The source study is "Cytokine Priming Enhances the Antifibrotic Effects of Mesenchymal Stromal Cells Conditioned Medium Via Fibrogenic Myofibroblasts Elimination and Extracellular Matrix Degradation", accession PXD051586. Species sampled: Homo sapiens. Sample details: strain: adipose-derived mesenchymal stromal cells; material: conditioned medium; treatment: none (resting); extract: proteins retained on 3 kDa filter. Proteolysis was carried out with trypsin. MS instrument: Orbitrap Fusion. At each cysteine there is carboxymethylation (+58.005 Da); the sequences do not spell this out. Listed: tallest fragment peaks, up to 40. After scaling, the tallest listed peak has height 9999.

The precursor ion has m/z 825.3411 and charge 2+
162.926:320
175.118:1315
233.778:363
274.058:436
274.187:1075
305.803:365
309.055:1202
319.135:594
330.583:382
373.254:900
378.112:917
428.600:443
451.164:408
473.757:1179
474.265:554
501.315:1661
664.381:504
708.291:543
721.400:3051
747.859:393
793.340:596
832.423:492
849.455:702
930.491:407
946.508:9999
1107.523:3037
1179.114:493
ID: FSCM[+15.9949]CPQGYQVVR
Posterior probability: 99%
Modifications: oxidation on M4; Monoisotopic mass: 1648.6684 Da; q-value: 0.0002; Residues the ladder does not order: F1-S2, C3-M4
Fragment matches:
ion	m/z
y1	175.12
y2	274.19
CM[+15.9949] internal	309.06
y3	373.25
b3-H2O	378.11
y8^2	473.76
y4	501.32
y5	664.38
y11^2	708.29
y6	721.40
precursor-CH4SO^2	793.34
y7-NH3	832.42
y7	849.46
y8	946.51
y9	1107.52